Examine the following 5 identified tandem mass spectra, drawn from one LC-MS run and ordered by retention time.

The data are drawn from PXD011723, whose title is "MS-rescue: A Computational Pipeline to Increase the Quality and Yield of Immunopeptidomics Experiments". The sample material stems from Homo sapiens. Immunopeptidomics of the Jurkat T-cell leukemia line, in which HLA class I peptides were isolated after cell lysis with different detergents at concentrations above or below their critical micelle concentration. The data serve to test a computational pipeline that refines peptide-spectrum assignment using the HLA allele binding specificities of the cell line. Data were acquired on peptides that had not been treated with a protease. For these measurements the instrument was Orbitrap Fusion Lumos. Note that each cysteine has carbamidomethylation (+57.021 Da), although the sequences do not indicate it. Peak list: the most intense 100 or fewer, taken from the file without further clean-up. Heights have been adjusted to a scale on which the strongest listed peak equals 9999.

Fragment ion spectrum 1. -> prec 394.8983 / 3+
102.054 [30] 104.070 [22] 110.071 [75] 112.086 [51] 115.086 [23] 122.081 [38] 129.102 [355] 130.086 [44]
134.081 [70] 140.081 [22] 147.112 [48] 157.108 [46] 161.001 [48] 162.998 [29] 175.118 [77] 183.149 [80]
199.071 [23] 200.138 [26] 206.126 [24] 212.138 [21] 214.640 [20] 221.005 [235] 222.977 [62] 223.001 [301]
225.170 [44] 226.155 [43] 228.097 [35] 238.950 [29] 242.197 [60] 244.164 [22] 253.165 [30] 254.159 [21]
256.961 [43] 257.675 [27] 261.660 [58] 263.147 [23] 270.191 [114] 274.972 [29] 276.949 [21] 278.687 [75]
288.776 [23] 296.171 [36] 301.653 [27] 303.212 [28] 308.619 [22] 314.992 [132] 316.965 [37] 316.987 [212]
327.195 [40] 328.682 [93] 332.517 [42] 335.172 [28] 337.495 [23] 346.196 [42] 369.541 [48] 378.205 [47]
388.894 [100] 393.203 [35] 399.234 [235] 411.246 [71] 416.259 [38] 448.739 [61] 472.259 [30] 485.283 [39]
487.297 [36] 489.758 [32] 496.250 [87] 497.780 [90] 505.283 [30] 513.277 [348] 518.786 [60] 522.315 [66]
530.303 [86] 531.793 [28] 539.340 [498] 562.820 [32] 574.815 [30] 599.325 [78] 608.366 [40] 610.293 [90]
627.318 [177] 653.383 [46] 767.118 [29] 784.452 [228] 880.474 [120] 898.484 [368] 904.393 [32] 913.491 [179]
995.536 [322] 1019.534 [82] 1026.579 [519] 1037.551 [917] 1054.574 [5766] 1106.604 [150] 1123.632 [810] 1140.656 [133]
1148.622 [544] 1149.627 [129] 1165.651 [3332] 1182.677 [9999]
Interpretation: RIENNPRRK
Match probability: 0.90
Calculated monoisotopic mass: 1181.6741 Da | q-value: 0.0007
Ions assigned:
  147.112 y1 +K
  303.212 y2 +R
  278.687 y4++ +PR
  784.452 y6 +NN
  913.491 y7 +E
  1026.579 y8 +I
  270.191 b2 +RI
  399.234 b3 +E
  513.277 b4 +N
  627.318 b5 +N
  880.474 b7 +PR
  518.786 b8++ +R
  129.102 y1-H2O
  130.086 y1-NH3
  539.340 y4-NH3
  653.383 y5-NH3
  327.195 y5-NH3++
  448.739 y7-NH3++
  505.283 y8-NH3++
  253.165 b2-NH3
  496.250 b4-NH3
  610.293 b5-NH3
  242.197 a2
  485.283 a4
  599.325 a5
  388.894 parent-H2O+++
  1182.677 parent
  102.054 imm(E)
  112.086 imm(R-NH3)

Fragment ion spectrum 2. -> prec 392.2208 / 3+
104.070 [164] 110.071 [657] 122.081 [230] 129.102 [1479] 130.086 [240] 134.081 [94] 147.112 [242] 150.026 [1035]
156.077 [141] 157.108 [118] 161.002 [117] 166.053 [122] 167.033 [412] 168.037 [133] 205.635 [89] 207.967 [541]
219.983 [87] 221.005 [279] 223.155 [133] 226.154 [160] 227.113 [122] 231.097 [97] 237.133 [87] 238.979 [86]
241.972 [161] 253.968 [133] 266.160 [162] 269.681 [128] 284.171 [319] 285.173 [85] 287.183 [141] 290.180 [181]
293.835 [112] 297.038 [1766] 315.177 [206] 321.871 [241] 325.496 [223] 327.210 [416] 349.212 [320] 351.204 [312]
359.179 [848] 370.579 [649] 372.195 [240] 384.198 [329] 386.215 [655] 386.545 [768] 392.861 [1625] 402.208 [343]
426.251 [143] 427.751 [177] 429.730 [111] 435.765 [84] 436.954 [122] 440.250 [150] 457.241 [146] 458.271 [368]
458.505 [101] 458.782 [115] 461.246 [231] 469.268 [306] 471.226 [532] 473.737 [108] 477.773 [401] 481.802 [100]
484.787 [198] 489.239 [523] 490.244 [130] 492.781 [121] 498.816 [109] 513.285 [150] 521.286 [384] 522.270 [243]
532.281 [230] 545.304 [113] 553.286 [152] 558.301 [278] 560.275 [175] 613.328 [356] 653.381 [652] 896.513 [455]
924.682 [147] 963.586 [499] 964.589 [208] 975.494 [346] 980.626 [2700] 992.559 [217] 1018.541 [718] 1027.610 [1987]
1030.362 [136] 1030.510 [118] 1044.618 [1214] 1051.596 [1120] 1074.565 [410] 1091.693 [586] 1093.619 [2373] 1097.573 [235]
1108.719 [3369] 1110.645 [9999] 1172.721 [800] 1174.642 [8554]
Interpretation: RPRKDSRLM(ox)
Match probability: 0.90
Calculated monoisotopic mass: 1173.6401 Da | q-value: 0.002
Ions assigned:
  166.053 y1 +M(ox)
  522.270 y4 +SRL
  461.246 y7++ +RKD
  1018.541 y8 +P
  205.635 b3++ +RPR
  269.681 b4++ +K
  653.381 b5 +D
  896.513 b7 +SR
  458.271 y4-CH4SO
  237.133 b2-NH3
  440.250 b7-NH3++
  386.215 parent-H2O+++
  386.545 parent-NH3+++
  1174.642 parent

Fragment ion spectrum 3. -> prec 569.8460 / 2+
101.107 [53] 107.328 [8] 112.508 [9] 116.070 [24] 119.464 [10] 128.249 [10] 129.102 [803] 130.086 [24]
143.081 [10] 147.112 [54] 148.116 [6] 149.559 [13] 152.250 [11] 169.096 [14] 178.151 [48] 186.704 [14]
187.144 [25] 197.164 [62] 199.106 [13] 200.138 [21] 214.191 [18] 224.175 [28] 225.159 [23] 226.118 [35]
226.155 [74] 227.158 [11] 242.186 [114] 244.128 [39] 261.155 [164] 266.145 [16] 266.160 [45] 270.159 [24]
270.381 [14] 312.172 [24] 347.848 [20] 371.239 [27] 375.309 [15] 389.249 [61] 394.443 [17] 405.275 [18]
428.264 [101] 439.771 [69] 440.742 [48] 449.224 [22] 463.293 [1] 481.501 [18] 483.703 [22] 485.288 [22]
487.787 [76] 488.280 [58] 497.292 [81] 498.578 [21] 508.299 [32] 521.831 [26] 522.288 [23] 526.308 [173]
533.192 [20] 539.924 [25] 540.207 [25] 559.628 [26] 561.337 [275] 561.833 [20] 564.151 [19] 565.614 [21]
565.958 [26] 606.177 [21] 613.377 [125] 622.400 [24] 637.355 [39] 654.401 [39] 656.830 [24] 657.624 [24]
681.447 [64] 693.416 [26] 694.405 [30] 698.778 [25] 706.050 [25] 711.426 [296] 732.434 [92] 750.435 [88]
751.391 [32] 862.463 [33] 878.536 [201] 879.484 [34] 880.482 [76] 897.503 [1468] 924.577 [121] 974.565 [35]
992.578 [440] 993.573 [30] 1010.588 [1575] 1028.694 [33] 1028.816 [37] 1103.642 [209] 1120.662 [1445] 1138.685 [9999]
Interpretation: KLWGKHKNK
Match probability: 0.99
Calculated monoisotopic mass: 1137.6771 Da | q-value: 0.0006
Ions assigned:
  147.112 y1 +K
  261.155 y2 +N
  389.249 y3 +K
  526.308 y4 +H
  654.401 y5 +K
  711.426 y6 +G
  897.503 y7 +W
  1010.588 y8 +L
  242.186 b2 +KL
  428.264 b3 +W
  485.288 b4 +G
  613.377 b5 +K
  750.435 b6 +H
  878.536 b7 +K
  439.771 b7++
  992.578 b8 +N
  129.102 y1-H2O
  130.086 y1-NH3
  244.128 y2-NH3
  371.239 y3-H2O
  508.299 y4-H2O
  694.405 y6-NH3
  880.482 y7-NH3
  440.742 y7-NH3++
  224.175 b2-H2O
  225.159 b2-NH3
  732.434 b6-H2O
  974.565 b8-H2O
  487.787 b8-H2O++
  488.280 b8-NH3++
  101.107 a1
  214.191 a2
  561.337 parent-NH3++
  1138.685 parent
  148.116 y1 iso1
  561.833 parent-NH3++ iso1
  993.573 b8 iso1

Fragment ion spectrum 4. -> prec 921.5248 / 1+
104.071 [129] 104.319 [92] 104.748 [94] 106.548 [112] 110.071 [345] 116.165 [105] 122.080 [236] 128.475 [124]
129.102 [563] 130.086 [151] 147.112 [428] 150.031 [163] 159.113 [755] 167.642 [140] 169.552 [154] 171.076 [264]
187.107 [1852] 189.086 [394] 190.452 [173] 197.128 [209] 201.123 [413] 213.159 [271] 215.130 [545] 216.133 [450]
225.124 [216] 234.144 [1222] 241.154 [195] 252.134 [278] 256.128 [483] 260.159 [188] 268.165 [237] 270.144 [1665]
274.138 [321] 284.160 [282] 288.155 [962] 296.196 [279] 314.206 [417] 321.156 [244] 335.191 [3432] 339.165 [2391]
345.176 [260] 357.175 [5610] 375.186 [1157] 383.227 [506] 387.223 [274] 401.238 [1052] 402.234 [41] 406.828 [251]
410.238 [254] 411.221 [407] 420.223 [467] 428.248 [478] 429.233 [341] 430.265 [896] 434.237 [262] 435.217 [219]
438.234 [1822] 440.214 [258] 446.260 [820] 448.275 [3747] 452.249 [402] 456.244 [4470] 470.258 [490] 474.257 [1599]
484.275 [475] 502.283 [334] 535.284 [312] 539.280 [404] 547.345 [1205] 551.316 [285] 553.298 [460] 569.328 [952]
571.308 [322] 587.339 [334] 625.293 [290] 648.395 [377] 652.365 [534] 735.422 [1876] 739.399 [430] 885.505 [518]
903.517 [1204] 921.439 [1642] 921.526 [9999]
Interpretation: SVSTVLTSK
Match probability: 0.99
Calculated monoisotopic mass: 920.5179 Da | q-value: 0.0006
Ions assigned:
  147.112 y1 +K
  234.144 y2 +S
  335.191 y3 +T
  448.275 y4 +L
  547.345 y5 +V
  648.395 y6 +T
  735.422 y7 +S
  187.107 b2 +SV
  274.138 b3 +S
  375.186 b4 +T
  474.257 b5 +V
  587.339 b6 +L
  129.102 y1-H2O
  216.133 y2-H2O
  430.265 y4-H2O
  357.175 b4-H2O
  456.244 b5-H2O
  569.328 b6-H2O
  159.113 a2
  446.260 a5
  903.517 parent-H2O
  921.526 parent
  171.076 internal ST-H2O
  189.086 internal ST
  201.123 internal TV
  213.159 internal VL
  270.144 internal VST-H2O
  288.155 internal VST
  296.196 internal TVL-H2O
  314.206 internal TVL
  387.223 internal VSTV
  401.238 internal STVL

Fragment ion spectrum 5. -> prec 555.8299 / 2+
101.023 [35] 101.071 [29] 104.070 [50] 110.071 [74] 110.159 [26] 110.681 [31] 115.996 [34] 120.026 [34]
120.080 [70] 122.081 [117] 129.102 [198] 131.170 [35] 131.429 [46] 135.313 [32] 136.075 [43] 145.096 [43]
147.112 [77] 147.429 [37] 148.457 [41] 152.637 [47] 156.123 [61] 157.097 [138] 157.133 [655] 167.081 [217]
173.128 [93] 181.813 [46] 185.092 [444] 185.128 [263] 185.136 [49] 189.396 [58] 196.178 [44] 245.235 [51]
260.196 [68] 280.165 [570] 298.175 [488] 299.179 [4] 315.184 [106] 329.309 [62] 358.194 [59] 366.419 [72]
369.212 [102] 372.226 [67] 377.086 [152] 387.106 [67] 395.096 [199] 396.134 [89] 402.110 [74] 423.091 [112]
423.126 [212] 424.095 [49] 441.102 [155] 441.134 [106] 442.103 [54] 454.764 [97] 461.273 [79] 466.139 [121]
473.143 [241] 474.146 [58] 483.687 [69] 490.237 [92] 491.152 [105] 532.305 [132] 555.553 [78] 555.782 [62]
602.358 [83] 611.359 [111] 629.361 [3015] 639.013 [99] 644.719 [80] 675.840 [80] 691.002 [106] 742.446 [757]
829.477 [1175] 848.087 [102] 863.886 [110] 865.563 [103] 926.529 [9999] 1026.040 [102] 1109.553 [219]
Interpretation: ALPSLPAGSGLK
Match probability: 0.90
Calculated monoisotopic mass: 1109.6445 Da | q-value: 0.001
Ions assigned:
  147.112 y1 +K
  260.196 y2 +L
  461.273 y5 +GSG
  532.305 y6 +A
  629.361 y7 +P
  315.184 y7++
  742.446 y8 +L
  829.477 y9 +S
  926.529 y10 +P
  185.128 b2 +AL
  369.212 b4 +PS
  129.102 y1-H2O
  454.764 y10-H2O++
  157.133 a2
  157.097 internal PS-CO
  167.081 internal PS-H2O
  185.092 internal PS
  280.165 internal LPS-H2O
  298.175 internal LPS
  299.179 internal LPS iso1